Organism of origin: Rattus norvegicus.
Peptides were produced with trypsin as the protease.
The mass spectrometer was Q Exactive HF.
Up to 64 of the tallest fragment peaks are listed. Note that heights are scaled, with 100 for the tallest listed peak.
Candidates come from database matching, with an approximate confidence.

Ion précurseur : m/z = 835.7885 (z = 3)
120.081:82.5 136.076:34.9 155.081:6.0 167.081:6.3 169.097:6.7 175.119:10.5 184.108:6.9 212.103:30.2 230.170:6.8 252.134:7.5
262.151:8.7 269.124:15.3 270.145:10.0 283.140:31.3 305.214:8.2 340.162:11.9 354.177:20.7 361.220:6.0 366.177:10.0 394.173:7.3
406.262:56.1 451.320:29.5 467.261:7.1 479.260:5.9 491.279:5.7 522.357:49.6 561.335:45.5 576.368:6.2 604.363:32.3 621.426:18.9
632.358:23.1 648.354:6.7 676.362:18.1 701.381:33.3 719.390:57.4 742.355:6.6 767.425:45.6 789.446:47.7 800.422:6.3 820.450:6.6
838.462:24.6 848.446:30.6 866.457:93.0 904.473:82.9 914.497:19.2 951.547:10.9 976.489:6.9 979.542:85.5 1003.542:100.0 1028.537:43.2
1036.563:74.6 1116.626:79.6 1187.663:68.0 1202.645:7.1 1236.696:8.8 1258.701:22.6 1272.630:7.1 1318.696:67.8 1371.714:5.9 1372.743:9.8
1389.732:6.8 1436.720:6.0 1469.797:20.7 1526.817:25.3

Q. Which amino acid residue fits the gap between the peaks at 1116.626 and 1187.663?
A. Here the gap is 71.037, a match for alanine (A) with its residue mass of 71.037.

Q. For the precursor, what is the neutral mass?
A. Using (m/z − 1.00728) × 3, the mass is 2504.344 Da.

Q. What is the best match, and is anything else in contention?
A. [TMTpro]-TPESFLGPNAALVDLDSLVSR
P(correct): 99%

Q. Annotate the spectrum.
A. y9 (1003.54), b5 (866.46), b6 (979.54), y8 (904.47), immonium F (120.08), y10 (1116.63), b7 (1036.56), y11 (1187.66), b10 (1318.70), b4 (719.39), b1 (406.26), y7 (789.45), y5 (561.34), b4-H2O (701.38), a3 (604.36), int PNA (283.14), b5-H2O (848.45), int PN (212.10), y15 (1526.82), a5 (838.46), b3 (632.36), y12 (1258.70), int PNAA (354.18), y14 (1469.80), y6 (676.36), int GPN (269.12), int GPNA (340.16), a6 (951.55), y1 (175.12), y13 (1372.74), y2 (262.15), cleaved tag (305.21), int PNAAL (467.26), int PN-CO (184.11), b11 (1389.73), y16++ (820.45), y3 (361.22), int GP (155.08), b11-H2O (1371.71)

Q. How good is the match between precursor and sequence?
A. The calculated value is m/z 835.7888, and the resulting error is -0.4 ppm.

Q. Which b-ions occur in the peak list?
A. b1, b3, b4, b5, b6, b7, b10 and b11.

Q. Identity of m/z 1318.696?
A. The ion b10 accounts for m/z 1318.696: the first 10 residues (TPESFLGPNA), charge 1+.

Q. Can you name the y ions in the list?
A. y1, y2, y3, y5, y6, y7, y8, y9, y10, y11, y12, y13, y14, y15 and y16.